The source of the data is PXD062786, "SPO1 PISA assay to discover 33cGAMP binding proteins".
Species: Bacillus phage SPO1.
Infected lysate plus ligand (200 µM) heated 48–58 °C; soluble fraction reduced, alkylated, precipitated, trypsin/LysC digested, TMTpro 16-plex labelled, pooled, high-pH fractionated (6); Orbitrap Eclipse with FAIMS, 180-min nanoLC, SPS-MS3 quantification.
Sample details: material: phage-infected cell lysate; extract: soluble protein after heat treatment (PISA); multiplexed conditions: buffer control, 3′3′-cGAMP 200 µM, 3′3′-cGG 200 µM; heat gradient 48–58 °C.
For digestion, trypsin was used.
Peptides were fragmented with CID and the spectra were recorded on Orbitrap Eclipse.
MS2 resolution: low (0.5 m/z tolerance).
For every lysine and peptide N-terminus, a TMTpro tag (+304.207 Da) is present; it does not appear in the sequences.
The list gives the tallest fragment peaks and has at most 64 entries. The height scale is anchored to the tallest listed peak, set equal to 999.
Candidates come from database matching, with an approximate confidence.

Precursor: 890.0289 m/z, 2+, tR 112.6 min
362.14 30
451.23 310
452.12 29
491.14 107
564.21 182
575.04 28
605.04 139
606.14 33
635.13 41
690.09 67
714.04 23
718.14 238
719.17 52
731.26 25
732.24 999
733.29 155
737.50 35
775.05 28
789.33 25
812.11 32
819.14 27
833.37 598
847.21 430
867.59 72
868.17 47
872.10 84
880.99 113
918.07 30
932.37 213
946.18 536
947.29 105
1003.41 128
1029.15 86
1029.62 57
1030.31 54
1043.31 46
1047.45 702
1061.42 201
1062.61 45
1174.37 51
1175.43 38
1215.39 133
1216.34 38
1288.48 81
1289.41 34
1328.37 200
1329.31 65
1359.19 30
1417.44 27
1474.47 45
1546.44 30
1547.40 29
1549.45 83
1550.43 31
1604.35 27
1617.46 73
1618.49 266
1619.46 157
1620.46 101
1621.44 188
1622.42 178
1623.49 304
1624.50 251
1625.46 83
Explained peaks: 362.14 -> b1+, 451.23 -> y1+, 452.12 -> y1+ 13C, 491.14 -> b2+, 564.21 -> y2+, 605.04 -> b3+, 606.14 -> b3+ 13C, 635.13 -> y3+, 718.14 -> b4+, 719.17 -> b4+ 13C, 732.24 -> y4+, 733.29 -> y4+ 13C, 819.14 -> a5+, 833.37 -> y5+, 847.21 -> b5+, 880.99 -> parent-H2O++, 932.37 -> y6+, 946.18 -> b6+, 947.29 -> b6+ 13C, 1047.45 -> b7+, 1061.42 -> y7+, 1062.61 -> y7+ 13C, 1174.37 -> y8+, 1175.43 -> y8+ 13C, 1215.39 -> b9+, 1216.34 -> b9+ 13C, 1288.48 -> y9+, 1289.41 -> y9+ 13C, 1328.37 -> b10+, 1329.31 -> b10+ 13C
Possible identities: {"GENIEVTPALK": "99%"}
Elemental formula: C67[13C]14H137N15[15N]4O24
Theoretical neutral mass: 1778.0435 Da
Precursor mass error: -0.1 ppm
Share of listed intensity explained: 68%
Order not shown by the fragments: none